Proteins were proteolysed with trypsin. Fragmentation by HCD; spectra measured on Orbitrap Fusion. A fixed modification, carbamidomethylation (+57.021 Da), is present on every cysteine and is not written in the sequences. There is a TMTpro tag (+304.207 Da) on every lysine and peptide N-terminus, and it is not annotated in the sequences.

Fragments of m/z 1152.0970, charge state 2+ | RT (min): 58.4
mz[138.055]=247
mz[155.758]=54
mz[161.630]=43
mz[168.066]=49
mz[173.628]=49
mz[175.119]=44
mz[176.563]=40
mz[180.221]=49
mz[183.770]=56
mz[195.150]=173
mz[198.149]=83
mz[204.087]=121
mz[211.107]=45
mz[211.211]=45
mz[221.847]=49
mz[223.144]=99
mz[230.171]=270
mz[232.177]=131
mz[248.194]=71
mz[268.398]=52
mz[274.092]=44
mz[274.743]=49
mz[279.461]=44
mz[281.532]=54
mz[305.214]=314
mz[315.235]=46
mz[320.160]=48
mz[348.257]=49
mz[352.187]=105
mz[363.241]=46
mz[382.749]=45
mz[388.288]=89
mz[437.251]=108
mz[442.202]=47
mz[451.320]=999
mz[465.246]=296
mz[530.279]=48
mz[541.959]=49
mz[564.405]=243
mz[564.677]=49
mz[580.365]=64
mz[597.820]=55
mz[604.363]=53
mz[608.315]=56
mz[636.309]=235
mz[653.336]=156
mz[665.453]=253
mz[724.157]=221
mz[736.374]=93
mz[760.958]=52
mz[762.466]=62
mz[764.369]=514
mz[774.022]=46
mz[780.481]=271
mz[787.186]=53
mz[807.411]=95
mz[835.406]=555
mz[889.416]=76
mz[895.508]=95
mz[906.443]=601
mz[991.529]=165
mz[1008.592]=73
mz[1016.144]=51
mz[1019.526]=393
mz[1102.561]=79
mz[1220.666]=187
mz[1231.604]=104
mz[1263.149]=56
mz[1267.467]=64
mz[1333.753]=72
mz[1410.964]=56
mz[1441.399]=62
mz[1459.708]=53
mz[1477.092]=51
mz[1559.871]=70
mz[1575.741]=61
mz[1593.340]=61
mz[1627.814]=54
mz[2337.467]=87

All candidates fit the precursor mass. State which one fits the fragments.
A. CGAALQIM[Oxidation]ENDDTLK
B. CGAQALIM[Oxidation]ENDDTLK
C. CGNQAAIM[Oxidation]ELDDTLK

C fits best.

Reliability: almost certain, 99%
Fragment assignments:
305.214,tag ion
437.251,a1
451.320,y1
465.246,b1
564.405,y2
608.315,a3
636.309,b3
665.453,y3
736.374,a4
762.466,y4-18
764.369,b4
780.481,y4
807.411,a5
835.406,b5
889.416,b6-17
895.508,y5
906.443,b6
991.529,a7
1008.592,y6
1019.526,b7
1102.561,b8-64
1220.666,y8-64
1231.604,b9-64
1333.753,y9-64